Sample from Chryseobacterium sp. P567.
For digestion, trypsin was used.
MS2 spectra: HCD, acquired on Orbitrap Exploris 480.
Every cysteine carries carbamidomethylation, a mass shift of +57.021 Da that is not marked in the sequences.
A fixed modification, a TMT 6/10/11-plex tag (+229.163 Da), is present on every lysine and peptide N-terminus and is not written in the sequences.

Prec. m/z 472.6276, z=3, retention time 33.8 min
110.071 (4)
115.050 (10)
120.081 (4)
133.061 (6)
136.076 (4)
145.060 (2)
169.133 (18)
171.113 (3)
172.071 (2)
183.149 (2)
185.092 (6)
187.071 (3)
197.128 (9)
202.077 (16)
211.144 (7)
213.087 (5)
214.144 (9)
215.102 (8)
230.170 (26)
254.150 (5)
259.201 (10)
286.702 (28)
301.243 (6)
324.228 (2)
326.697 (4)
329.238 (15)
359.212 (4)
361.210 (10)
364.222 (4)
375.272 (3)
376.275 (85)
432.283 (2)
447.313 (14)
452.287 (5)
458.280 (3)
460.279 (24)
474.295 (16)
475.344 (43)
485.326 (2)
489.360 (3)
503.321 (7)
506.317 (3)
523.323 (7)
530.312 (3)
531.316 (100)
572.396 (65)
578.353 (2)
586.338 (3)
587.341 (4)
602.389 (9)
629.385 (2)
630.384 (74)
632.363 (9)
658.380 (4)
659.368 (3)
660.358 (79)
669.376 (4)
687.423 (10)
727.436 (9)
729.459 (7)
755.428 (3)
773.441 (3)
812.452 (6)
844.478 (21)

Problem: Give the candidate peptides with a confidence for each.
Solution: VMAVVDPVK
Conf.: secure, 99%

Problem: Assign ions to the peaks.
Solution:
169.133	internal-PV-CO
171.113	internal-AV
185.092	internal-DP-CO
197.128	internal-PV
213.087	internal-DP
215.102	internal-VD
230.170	whole tag
286.702	y3 2+
301.243	a1
329.238	b1
376.275	y1
432.283	a2
460.279	b2
475.344	y2
503.321	a3
531.316	b3
572.396	y3
602.389	a4
630.384	b4
687.423	y4
729.459	b5
844.478	b6

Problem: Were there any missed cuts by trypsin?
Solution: No.

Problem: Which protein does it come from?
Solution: Glutamine--tRNA ligase (EG352_09325, A0AAD0YVZ2, Chryseobacterium indologenes), residues 344 to 352 (other genes whose proteins hold it: 2).

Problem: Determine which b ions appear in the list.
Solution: b1, b2, b3, b4, b5 and b6.

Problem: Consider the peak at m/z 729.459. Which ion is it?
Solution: It is b5 at m/z 729.459: the first 5 residues (VMAVV), charge 1+.